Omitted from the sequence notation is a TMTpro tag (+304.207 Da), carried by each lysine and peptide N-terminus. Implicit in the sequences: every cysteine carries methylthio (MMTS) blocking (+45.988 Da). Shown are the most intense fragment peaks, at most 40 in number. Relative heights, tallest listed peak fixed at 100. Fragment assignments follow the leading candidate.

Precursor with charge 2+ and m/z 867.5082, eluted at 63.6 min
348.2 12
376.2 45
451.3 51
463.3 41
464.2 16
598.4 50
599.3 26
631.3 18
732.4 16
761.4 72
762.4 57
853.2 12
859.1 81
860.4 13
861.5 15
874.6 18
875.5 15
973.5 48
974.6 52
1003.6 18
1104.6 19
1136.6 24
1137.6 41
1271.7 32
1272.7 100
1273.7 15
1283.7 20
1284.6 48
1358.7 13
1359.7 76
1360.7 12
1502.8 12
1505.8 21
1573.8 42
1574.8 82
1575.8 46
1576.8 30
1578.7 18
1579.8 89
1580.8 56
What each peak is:
451.3  y1
598.4  y2
761.4  y3
874.6  y4
1271.7  y8
1358.7  y9
376.2  b1
463.3  b2
631.3  b4
732.4  b5
860.4  b6
973.5  b7
1136.6  b8
1283.7  b9
348.2  a1
464.2  b2 isotope
599.3  y2 isotope
What it could be: {"ASPATQIYFK": "very high"}
Formula: C69[13C]14H130N14[15N]4O21
Bond coverage: 8 of 9
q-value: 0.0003
From protein: Netrin receptor UNC5C (UNC5C, O95185)
Organism: Homo sapiens
Neutral mass: 1733.002 Da

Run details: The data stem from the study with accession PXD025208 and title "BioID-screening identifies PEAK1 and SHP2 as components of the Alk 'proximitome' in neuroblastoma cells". Organism of origin: Homo sapiens. The sample: strain: neuroblastoma cell line expressing inducible ALK-BirA*; material: cells; extract: streptavidin pull-down of biotinylated proteins. Proteolysis was carried out with trypsin. The peptide ions were fragmented by CID; the mass spectrometer was Orbitrap Fusion Lumos. Low-resolution MS/MS; allow 0.5 m/z on fragment masses.